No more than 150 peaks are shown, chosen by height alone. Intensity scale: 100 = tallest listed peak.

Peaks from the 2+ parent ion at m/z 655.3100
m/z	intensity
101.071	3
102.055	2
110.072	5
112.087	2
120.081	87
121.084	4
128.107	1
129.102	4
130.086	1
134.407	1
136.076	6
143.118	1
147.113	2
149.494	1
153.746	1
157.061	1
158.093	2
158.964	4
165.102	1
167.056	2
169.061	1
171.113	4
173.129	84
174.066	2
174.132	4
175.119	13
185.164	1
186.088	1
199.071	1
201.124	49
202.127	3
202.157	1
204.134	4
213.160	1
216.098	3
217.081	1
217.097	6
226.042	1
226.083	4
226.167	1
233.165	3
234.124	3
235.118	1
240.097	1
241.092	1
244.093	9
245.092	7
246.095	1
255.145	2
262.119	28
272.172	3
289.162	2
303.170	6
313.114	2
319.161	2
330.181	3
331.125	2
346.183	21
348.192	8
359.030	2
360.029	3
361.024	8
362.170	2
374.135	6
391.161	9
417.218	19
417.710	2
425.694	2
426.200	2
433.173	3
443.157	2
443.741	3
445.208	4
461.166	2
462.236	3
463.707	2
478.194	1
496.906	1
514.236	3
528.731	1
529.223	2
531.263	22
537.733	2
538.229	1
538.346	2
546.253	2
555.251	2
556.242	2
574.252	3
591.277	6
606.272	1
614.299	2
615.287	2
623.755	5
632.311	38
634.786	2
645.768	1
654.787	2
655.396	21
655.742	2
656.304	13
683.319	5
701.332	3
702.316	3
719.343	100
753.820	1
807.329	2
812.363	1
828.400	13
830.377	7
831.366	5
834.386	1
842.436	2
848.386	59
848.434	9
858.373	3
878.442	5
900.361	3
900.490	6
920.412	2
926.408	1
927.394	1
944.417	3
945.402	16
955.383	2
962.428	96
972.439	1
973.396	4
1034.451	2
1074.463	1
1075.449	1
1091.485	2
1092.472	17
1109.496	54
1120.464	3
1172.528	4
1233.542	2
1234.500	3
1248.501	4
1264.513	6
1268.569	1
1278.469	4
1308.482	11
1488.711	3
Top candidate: SLFNESTNAGNR
Match confidence: 0.99
Close rivals: -
Intensity explained: 74% | Bonds covered: 10 of 11 | Protein: Ammonia monooxygenase subunit B (amoB, A0A2I7UGI0) | Organism: Candidatus Nitrosocaldus | Measured neutral mass: 1308.605 Da | Order not shown by the fragments: S1-L2
Ion assignments:
102.06 immonium E
112.09 immonium R-NH3
120.08 immonium F
121.08 immonium F iso1
158.09 y1-NH3
173.13 a2
174.13 a2 iso1
175.12 y1
186.09 internal-NA
199.07 internal-ES-H2O
201.12 b2
202.13 b2 iso1
216.10 internal-TN
217.08 internal-ES
226.08 internal-NE-H2O
234.12 internal-FN-CO
244.09 internal-NE
262.12 internal-FN
289.16 y2
313.11 internal-NES-H2O
330.18 b3-H2O
331.13 internal-NES
346.18 y3
348.19 b3
391.16 internal-FNE
417.22 y4
445.21 b4-NH3
462.24 b4
478.19 internal-FNES
514.24 y5-NH3
531.26 y5
555.25 y10(2+)
574.25 b5-NH3
591.28 b5
614.30 y6-H2O
615.29 y6-NH3
632.31 y6
701.33 y7-H2O
702.32 y7-NH3
719.34 y7
830.38 y8-H2O
831.37 y8-NH3
848.39 y8
944.42 y9-H2O
945.40 y9-NH3
962.43 y9
1091.49 y10-H2O
1092.47 y10-NH3
1109.50 y10

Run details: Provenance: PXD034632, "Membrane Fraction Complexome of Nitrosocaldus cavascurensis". The sample under study is from Candidatus Nitrosocaldus cavascurensis. Experimental condition: material: cell membrane fraction; medium: freshwater medium with 1 mM ammonium chloride and 1 mM pyruvate; setting: bioreactor batch culture at 68 °C, pH 7.0; extract: n-dodecyl-beta-D-maltoside solubilized membrane proteins, blue-native PAGE gel bands. Cleavage enzyme: trypsin. The measurements were made on Q Exactive HF. Processing: isotope clusters collapsed and converted to charge 1; other peaks left as measured.